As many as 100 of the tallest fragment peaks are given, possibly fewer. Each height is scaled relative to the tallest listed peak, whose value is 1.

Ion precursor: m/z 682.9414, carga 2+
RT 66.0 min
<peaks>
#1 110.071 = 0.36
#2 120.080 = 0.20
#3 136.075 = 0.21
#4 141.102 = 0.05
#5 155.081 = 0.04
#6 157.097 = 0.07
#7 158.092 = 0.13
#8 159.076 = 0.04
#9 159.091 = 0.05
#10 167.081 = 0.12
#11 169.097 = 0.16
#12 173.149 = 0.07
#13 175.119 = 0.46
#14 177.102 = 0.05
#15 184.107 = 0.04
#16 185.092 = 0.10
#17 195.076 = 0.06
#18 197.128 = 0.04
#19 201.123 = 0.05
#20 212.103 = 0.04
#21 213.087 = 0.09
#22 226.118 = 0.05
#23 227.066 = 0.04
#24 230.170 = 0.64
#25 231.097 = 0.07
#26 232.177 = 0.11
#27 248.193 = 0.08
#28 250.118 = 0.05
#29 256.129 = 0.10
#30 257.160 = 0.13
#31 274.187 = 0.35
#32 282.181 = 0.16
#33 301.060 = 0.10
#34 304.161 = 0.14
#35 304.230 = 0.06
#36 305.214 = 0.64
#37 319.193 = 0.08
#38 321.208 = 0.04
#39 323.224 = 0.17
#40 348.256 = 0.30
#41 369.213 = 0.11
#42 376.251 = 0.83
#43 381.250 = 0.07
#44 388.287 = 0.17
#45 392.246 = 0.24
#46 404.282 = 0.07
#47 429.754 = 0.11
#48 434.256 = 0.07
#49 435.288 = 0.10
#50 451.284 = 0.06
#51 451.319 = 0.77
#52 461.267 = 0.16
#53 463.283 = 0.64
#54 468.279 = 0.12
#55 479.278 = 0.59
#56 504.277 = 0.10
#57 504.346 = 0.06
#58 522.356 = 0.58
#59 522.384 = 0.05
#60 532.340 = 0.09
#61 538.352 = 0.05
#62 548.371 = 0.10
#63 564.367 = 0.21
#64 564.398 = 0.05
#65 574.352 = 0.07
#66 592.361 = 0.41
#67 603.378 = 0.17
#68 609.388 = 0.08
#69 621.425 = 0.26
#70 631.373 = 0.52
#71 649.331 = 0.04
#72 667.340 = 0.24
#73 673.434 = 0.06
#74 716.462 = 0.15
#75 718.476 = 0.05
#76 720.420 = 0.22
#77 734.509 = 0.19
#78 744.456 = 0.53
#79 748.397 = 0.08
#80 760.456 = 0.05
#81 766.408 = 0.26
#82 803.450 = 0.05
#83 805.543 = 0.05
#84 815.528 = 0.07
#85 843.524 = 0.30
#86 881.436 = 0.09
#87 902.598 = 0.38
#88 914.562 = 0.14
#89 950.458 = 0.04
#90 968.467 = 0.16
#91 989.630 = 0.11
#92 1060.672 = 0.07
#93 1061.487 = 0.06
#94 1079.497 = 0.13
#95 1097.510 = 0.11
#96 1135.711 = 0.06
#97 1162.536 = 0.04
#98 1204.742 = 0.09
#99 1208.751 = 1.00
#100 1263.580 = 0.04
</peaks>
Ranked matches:
1. [+304.2071]-ASPALVAK[+304.2071] - 99%
Mods: a TMTpro tag on the N-terminus and a TMTpro tag on K8
Matched intensity: 42%
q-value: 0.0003
Protein match: Signal transducing adapter molecule 1 (Stam, P70297)
Measured neutral mass: 1363.868 Da
Fragment assignments:
internal SPA 256.129
internal PAL 282.181
tag ion 305.214
a1 348.256
internal SPAL 369.213
b1 376.251
internal PALV 381.250
a2 435.288
y1 451.319
b2 463.283
y2-H2O 504.346
y2 522.356
a3 532.340
a4 603.378
y3 621.425
b4 631.373
a5 716.462
y4 734.509
b5 744.456
y5 805.543
a6 815.528
b6 843.524
y6 902.598
b7 914.562
y7 989.630

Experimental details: organism=Mus musculus. Recorded for this sample: material: chondrocytes; extract: total protein (unenriched); fraction: 02. Digest: trypsin. Run on Orbitrap Fusion Lumos.